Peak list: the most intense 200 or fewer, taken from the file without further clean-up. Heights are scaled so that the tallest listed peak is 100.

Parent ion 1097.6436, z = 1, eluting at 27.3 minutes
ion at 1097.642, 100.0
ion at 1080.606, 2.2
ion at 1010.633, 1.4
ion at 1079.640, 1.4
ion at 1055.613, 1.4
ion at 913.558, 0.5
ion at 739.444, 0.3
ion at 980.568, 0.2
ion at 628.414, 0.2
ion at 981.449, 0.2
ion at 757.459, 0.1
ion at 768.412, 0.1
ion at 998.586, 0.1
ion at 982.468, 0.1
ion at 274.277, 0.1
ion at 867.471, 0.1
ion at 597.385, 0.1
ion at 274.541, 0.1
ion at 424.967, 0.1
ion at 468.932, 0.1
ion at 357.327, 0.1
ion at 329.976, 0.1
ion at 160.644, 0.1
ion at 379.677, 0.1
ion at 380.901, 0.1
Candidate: SPREAARVLV - 99%
Mods: none; Calculated monoisotopic mass: 1096.6353 Da; Precursor error: +0.9 ppm; Matched intensity: 97%; Bonds covered: 6 of 9; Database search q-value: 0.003; Organism: Homo sapiens; Neutral mass: 1096.636 Da
Peak assignments:
y6: 628.414
y7-H2O: 739.444
y7: 757.459
b7: 768.412
b8: 867.471
y8: 913.558
b9: 980.568
parent-H2O: 1079.640
parent-NH3: 1080.606
parent: 1097.642

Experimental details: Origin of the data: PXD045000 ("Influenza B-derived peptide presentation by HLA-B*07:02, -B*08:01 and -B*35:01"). Sampled organism(s): Homo sapiens. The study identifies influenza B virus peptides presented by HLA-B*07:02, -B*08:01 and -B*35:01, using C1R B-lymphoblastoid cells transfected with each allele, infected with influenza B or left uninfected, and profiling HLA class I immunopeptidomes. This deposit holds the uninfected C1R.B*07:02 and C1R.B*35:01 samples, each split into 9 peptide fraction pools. Experimental condition: strain: C1R.B*07:02; material: B-lymphoblastoid cells; genotype: transfected with HLA-B*07:02; treatment: uninfected; extract: HLA class I peptides immunopurified with W6/32 antibody; fraction: pool 4. No protease was added before measurement. Tandem mass spectra were obtained on Q Exactive.